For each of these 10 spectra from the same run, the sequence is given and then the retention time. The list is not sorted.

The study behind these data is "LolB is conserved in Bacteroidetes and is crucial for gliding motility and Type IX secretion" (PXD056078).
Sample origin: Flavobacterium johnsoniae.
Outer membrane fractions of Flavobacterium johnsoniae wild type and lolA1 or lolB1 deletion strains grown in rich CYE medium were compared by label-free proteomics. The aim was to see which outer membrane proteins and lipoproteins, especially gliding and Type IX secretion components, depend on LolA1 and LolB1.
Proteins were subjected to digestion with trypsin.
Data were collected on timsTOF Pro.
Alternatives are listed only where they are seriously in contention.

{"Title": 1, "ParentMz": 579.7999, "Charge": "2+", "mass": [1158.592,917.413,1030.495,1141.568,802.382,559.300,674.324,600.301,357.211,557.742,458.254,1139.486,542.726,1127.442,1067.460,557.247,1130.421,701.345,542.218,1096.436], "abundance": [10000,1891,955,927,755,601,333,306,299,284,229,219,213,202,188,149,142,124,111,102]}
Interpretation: KIDQDTPWR
Reliability: very high
Identified fragments: 357.211 b3, 458.254 y3, 559.300 y4, 600.301 b5, 674.324 y5, 701.345 b6, 802.382 y6, 917.413 y7, 1030.495 y8, 1158.592 precursor
Retention time: 20.3 min

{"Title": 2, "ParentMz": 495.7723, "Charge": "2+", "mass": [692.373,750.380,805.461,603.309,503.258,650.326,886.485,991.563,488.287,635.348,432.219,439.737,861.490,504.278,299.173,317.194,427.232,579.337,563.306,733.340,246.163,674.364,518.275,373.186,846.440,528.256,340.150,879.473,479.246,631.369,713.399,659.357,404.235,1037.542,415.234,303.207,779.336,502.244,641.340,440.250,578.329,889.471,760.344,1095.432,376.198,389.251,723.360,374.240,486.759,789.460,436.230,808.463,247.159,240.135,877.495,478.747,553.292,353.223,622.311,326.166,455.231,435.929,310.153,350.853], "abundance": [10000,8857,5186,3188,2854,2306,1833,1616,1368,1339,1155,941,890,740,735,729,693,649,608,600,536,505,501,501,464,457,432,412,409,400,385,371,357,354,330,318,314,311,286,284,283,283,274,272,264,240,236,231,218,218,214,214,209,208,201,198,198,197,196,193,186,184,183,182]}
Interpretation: NALGGFGAGVK
Reliability: very high
Identified fragments: 299.173 b3, 303.207 y3, 374.240 y4, 486.759 precursor-H2O 2+, 578.329 y6, 635.348 y7, 692.373 y8, 805.461 y9
Retention time: 27.8 min

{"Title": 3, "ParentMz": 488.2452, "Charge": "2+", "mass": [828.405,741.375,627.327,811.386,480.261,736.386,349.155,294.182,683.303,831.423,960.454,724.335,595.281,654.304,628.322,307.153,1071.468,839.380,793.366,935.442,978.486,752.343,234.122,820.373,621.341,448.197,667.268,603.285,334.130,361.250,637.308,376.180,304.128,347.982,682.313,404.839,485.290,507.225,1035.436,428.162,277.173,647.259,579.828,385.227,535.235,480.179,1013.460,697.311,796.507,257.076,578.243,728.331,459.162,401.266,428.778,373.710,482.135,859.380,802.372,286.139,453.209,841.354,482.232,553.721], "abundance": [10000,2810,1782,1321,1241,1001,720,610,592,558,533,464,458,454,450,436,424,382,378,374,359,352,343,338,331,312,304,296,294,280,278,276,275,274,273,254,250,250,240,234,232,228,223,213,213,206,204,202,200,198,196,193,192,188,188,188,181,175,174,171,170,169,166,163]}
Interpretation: FSNFWFK
Reliability: high
Identified fragments: 294.182 y2, 349.155 b3, 448.197 internal-NFW, 480.261 y3, 535.235 internal-SNFW, 627.327 y4, 741.375 y5, 811.386 y6-NH3, 828.405 y6
Retention time: 42.4 min

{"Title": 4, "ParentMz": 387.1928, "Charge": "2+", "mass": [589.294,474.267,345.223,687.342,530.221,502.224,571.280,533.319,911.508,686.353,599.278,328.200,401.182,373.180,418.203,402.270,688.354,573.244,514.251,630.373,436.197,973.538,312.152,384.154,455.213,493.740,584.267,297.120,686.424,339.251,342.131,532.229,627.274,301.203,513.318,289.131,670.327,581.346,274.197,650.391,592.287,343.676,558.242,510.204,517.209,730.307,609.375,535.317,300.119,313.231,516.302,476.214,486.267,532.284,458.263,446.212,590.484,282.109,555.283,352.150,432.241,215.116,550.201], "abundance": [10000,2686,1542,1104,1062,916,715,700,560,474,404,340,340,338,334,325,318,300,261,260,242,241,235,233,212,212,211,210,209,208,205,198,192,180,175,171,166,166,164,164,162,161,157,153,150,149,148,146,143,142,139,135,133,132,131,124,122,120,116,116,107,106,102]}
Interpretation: SPDEIGR
Reliability: very high
Identified fragments: 215.116 y2-NH3, 282.109 b3-H2O, 300.119 b3, 328.200 y3-NH3, 342.131 internal-PDE, 343.676 y6 2+, 345.223 y3, 455.213 internal-PDEI, 474.267 y4, 571.280 y5-H2O, 589.294 y5, 599.278 b6, 686.353 y6
Retention time: 10.9 min

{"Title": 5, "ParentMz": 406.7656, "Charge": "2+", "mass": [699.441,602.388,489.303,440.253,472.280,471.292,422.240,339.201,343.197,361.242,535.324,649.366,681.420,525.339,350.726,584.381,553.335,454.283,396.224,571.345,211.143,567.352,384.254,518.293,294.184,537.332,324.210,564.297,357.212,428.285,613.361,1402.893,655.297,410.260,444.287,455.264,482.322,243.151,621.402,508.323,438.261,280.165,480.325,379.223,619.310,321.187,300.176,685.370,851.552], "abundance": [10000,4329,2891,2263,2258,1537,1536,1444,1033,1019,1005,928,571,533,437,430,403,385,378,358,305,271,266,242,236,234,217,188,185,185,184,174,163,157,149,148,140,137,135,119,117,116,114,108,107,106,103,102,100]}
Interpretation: IPIQTLK
Reliability: very high
Identified fragments: 211.143 b2, 339.201 internal-PIQ, 343.197 internal-IQT, 361.242 y3, 440.253 internal-PIQT, 471.292 y4-H2O, 472.280 y4-NH3, 489.303 y4, 525.339 a5, 535.324 b5-H2O, 553.335 b5, 584.381 y5-H2O, 602.388 y5, 699.441 y6
Retention time: 25.3 min

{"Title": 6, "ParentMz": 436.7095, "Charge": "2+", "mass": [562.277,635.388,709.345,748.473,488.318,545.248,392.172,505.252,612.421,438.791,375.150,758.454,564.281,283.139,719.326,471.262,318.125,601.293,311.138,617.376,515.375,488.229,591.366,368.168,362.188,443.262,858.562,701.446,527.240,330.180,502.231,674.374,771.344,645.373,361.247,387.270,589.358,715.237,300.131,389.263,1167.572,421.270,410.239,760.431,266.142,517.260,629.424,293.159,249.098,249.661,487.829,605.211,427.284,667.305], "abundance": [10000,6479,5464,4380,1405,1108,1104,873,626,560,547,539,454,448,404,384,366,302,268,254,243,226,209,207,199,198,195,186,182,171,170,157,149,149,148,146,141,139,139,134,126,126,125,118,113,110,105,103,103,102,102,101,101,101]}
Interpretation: YFGLGC(cam)R
Reliability: very high
Identified fragments: 283.139 a2, 311.138 b2, 318.125 y2-NH3, 375.150 y3-NH3, 392.172 y3, 488.229 y4-NH3, 505.252 y4, 545.248 y5-NH3, 562.277 y5, 709.345 y6
Retention time: 28.7 min

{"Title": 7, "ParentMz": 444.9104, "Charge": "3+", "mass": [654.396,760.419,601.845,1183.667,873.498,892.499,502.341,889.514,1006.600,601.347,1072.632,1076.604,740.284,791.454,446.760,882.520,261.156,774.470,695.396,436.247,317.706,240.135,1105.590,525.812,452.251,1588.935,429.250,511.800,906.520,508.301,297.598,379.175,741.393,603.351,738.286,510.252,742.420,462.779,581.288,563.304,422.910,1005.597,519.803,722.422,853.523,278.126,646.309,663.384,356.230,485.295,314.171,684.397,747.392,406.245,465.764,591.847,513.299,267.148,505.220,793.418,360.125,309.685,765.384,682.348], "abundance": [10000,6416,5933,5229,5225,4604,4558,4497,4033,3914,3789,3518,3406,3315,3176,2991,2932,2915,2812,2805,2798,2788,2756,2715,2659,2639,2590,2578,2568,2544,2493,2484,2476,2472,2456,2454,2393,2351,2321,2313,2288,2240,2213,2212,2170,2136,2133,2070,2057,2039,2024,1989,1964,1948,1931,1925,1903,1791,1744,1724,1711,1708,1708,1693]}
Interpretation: MEALKEELKNK
Reliability: very high
Identified fragments: 261.156 y2, 436.247 y7-NH3 2+, 502.341 y4, 601.347 y10 2+, 742.420 y6-H2O, 760.419 y6, 1072.632 y9, 1183.667 y10-H2O
Retention time: 16.3 min

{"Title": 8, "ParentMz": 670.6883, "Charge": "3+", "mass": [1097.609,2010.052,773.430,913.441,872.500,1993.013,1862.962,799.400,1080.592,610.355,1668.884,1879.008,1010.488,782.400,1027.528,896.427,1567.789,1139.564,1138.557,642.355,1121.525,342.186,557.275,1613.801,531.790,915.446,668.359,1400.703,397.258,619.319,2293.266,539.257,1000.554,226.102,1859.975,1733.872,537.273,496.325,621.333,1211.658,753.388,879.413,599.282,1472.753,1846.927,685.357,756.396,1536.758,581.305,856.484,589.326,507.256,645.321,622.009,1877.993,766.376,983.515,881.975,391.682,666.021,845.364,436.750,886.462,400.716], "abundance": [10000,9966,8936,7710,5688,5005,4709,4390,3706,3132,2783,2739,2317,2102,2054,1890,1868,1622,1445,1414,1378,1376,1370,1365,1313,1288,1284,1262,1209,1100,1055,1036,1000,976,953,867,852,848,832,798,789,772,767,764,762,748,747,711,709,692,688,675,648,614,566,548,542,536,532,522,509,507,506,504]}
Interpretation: MPLTNLENPQVYNVIHK
Reliability: very high
Identified fragments: 342.186 b3, 397.258 y3, 436.750 y7 2+, 496.325 y4, 539.257 b5-H2O, 557.275 b5, 610.355 y5, 668.359 internal-PLTNLE, 756.396 y6-NH3, 773.430 y6, 799.400 b7, 872.500 y7, 896.427 b8-NH3, 913.441 b8, 983.515 y8-NH3, 1000.554 y8, 1010.488 b9, 1080.592 y9-NH3, 1097.609 y9, 1121.525 b10-NH3, 1138.557 b10, 1139.564 b10 isotope, 1211.658 y10, 1400.703 b12, 1613.801 b14, 1668.884 y14, 1846.927 b16-NH3, 1879.008 y16, 2010.052 precursor
Retention time: 40.2 min

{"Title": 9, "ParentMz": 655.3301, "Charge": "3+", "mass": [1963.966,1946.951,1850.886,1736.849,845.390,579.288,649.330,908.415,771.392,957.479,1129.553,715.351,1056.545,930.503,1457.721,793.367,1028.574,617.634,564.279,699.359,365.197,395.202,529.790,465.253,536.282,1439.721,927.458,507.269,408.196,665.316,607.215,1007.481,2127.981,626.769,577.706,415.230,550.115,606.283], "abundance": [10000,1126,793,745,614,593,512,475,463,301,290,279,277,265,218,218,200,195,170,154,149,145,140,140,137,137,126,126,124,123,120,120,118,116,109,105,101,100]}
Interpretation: LDGHIVQGHVDQTGVC(cam)TK
Reliability: very high
Identified fragments: 408.196 y3, 507.269 y4, 536.282 b5, 564.279 y5, 579.288 y16 3+, 617.634 y17 3+, 649.330 precursor-H2O 3+, 665.316 y6, 771.392 y14 2+, 908.415 y8, 957.479 b9, 1007.481 y9, 1056.545 b10, 1439.721 b14-H2O, 1457.721 b14, 1850.886 y17, 1963.966 precursor
Retention time: 20.7 min

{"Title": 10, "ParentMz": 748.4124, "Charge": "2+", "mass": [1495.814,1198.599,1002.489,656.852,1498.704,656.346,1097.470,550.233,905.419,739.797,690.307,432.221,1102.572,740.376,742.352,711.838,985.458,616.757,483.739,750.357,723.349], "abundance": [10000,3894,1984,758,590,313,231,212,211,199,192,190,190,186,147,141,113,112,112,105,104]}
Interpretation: AIIPVPSKEEQER
Reliability: very high
Identified fragments: 432.221 y3, 656.346 y11 2+, 690.307 y5, 905.419 y7, 985.458 y8-NH3, 1002.489 y8, 1198.599 y10, 1495.814 precursor
Retention time: 24.6 min